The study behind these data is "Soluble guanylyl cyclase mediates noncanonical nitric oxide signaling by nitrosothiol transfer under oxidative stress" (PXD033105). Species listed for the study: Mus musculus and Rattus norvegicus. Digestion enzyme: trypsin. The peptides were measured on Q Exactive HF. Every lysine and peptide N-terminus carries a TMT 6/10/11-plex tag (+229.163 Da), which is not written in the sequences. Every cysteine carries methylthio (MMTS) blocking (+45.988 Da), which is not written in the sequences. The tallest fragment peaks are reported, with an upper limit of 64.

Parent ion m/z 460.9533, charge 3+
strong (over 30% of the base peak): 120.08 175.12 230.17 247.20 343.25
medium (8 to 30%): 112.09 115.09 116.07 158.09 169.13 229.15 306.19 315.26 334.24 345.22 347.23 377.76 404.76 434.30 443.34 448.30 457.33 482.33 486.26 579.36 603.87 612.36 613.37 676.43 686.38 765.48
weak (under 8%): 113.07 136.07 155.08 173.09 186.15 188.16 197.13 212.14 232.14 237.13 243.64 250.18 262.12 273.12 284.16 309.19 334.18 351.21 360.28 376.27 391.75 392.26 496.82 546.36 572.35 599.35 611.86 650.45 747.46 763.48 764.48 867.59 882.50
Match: LRPVSLPVDR
How sure: 0.99
Bonds covered: 8 of 9; Protein: Rho GTPase-activating protein 29 (Arhgap29, Q5PQJ5); Precursor neutral mass: 1379.838 Da
Fragment matches: 230.17 whole tag | 175.12 y1+ | 343.25 b1+ | 486.26 y4+ | 482.33 b2-NH3+ | 158.09 y1-NH3+ | 603.87 b9++ | 315.26 a1+ | 112.09 imm(R-NH3) | 686.38 y6+ | 448.30 b6++ | 765.48 b5-NH3+ | 284.16 internal PVS | 496.82 b7++ | 273.12 y2-NH3+ | 882.50 y8+ | 250.18 b2++ | 243.64 y4++ | 546.36 b8++ | 599.35 y5+ | 391.75 b5++